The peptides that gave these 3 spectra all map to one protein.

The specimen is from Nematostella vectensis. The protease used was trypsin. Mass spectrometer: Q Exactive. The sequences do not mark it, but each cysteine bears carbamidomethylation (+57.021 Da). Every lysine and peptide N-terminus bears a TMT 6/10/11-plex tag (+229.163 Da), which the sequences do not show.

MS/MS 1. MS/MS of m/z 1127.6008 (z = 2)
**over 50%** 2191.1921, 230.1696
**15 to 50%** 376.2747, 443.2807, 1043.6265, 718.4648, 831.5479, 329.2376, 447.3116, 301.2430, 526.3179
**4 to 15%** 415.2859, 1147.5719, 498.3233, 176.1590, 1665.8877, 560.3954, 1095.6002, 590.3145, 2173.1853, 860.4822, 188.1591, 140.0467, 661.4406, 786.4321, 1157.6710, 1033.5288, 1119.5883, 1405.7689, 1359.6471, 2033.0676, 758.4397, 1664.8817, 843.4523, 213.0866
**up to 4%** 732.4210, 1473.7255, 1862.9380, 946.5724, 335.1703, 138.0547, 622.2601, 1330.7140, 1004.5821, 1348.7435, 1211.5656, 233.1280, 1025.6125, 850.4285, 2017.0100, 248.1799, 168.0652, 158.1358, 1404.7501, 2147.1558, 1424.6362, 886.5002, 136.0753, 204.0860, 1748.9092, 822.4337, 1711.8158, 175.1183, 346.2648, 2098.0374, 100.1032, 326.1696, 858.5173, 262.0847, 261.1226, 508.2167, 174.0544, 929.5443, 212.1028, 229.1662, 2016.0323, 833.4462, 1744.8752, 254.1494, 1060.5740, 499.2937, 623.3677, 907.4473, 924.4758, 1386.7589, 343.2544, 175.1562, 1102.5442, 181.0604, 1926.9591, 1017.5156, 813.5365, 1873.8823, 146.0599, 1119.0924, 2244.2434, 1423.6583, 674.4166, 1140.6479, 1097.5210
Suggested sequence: VNM[Oxidation]PYGW[Trp->Kynurenin]NPDIGTLAK
Confidence in the match: very likely
Annotated peaks: 136.08: imm. Y, 230.17: cleaved tag, 301.24: a1, 326.17: PDI internal, 329.24: b1, 376.27: y1, 415.29: a2, 443.28: b2, 447.31: y2, 508.22: PYGW[Trp->Kynurenin] internal, 526.32: b3-CH4SO, 560.40: y3, 590.31: b3, 622.26: PYGW[Trp->Kynurenin]N internal, 623.37: b4-CH4SO, 661.44: y4, 718.46: y5, 786.43: b5-CH4SO, 813.54: y6-H2O, 822.43: a5, 831.55: y6, 843.45: b6-CH4SO, 850.43: b5, 907.45: b6, 929.54: y7-NH3, 946.57: y7, 1025.61: y8-H2O, 1033.53: b7-CH4SO, 1043.63: y8, 1095.60: prec-CH4SO++, 1097.52: b7, 1119.09: prec-NH3++, 1140.65: y9-NH3, 1147.57: b8-CH4SO, 1157.67: y9, 1211.57: b8, 1330.71: y10-NH3, 1359.65: b10-CH4SO, 1386.76: y11-H2O, 1404.75: y11, 1423.66: b10, 1664.88: y13

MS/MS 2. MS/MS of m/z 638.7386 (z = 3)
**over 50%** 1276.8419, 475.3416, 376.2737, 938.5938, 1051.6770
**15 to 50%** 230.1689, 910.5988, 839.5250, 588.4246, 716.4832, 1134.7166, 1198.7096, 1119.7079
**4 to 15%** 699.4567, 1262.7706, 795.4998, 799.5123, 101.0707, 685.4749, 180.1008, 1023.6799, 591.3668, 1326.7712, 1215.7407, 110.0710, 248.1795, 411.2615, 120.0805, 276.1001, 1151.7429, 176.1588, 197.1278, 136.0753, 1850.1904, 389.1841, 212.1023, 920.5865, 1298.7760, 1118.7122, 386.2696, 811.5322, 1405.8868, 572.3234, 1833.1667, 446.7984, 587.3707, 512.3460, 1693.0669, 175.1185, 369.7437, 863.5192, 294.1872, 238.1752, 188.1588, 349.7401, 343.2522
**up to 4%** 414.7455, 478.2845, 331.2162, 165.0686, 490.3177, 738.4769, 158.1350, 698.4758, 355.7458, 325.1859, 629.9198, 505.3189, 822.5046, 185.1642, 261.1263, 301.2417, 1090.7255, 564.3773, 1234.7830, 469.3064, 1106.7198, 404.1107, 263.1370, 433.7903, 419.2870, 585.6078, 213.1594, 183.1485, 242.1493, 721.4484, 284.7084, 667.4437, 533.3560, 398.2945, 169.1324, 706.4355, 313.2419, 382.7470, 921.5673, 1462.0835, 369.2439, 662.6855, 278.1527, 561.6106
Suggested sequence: RPLAATVLM[Oxidation]QIVK
Confidence in the match: near certain
Annotated peaks: 101.07: imm. Q, 185.16: VL-CO internal, 213.16: VL internal, 230.17: cleaved tag, 238.18: y2++, 242.15: QI internal, 261.13: LM[Oxidation] internal, 276.10: M[Oxidation]Q internal, 369.74: b5++, 376.27: y1, 386.27: b1, 389.18: LM[Oxidation]Q internal, 411.26: b6-H2O++, 475.34: y2, 588.42: y3, 667.44: b4, 698.48: y4-H2O, 699.46: y4-NH3, 716.48: y4, 721.45: b5-NH3, 738.48: b5, 811.53: a6, 822.50: b6-NH3, 839.53: b6, 863.52: y5, 910.60: a7, 920.59: b7-H2O, 921.57: b7-NH3, 938.59: b7, 1023.68: a8, 1051.68: b8, 1134.72: b9-CH4SO, 1198.71: b9, 1262.77: b10-CH4SO, 1298.78: a10, 1326.77: b10

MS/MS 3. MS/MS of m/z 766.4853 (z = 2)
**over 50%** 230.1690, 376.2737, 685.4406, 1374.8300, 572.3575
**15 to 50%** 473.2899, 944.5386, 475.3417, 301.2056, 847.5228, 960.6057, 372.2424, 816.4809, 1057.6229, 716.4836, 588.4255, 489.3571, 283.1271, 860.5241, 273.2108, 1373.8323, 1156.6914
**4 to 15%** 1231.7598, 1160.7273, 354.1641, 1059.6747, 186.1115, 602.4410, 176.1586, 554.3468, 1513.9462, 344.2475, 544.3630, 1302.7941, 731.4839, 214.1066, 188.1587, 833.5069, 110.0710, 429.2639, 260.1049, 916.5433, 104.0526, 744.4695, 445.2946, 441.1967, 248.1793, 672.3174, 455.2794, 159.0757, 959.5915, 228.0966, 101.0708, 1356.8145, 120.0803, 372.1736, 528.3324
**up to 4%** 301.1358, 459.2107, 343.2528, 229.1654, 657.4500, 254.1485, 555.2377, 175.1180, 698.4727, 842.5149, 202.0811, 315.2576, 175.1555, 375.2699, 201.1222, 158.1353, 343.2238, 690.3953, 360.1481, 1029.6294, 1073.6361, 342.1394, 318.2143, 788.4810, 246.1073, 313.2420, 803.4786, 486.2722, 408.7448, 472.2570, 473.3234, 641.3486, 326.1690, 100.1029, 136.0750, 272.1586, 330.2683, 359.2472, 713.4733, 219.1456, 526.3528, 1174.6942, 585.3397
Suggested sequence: AATVLMQIVK
Confidence in the match: near certain
Annotated peaks: 101.07: imm. Q, 104.05: imm. M, 201.12: TV internal, 230.17: cleaved tag, 254.15: ATV-H2O internal, 260.10: MQ internal, 272.16: ATV internal, 273.21: a1, 301.21: b1, 344.25: a2, 359.25: y1-NH3, 372.24: b2, 376.27: y1, 445.29: a3, 455.28: b3-H2O, 472.26: VLMQ internal, 473.29: b3, 475.34: y2, 486.27: LMQI internal, 544.36: a4, 554.35: b4-H2O, 572.36: b4, 588.43: y3, 657.45: a5, 685.44: b5, 698.47: y4-H2O, 716.48: y4, 788.48: a6, 816.48: b6, 847.52: y5, 916.54: a7, 944.54: b7, 960.61: y6, 1029.63: a8, 1057.62: b8, 1059.67: y7, 1156.69: b9, 1160.73: y8, 1231.76: y9

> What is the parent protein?
Uncharacterized protein (NEMVEDRAFT_v1g244012, A7SAP7).

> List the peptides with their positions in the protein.
VNMPYGWNPDIGTLAK (71-86), RPLAATVLMQIVK (175-187), AATVLMQIVK (178-187).

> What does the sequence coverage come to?
The protein has 299 residues and they cover 29 of them (10%).